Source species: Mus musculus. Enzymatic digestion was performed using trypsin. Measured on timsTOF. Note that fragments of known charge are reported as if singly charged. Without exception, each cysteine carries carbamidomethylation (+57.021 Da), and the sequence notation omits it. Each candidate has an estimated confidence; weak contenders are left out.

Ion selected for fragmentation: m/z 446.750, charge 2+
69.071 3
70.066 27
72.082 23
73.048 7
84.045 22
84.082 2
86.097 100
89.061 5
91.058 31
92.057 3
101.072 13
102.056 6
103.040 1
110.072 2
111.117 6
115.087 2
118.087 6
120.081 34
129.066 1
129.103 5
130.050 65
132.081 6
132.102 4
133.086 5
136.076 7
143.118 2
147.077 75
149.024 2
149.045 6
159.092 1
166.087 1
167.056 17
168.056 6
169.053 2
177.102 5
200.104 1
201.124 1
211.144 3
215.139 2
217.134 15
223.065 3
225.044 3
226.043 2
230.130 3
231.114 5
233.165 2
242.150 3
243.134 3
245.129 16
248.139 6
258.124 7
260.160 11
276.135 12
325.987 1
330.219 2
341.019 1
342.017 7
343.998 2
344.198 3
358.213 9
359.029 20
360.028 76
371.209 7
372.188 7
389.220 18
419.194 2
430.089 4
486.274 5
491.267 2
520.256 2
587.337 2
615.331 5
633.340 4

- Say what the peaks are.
  86.097: immonium L/I; 147.077: y1; 130.050: y1-NH3; 120.081: immonium F; 70.066: immonium P; 84.045: immonium Q-NH3; 389.220: b3; 245.129: internal-PF; 217.134: internal-PF-CO; 101.072: a1; 276.135: b2; 260.160: y2; 358.213: internal-FLP; 372.188: b3-NH3; 258.124: b2-H2O; 371.209: b3-H2O; 248.139: a2; 486.274: b4; 615.331: b5-H2O; 633.340: b5; 243.134: y2-NH3; 211.144: internal-LP; 242.150: y2-H2O; 129.066: y1-H2O

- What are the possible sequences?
  QFLPFLQ
Posterior probability: 90%

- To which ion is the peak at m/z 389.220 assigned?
  At m/z 389.220: b3, corresponding to the first 3 residues (QFL), charge 1+.

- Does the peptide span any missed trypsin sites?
  No.

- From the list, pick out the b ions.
  b2, b3, b4 and b5.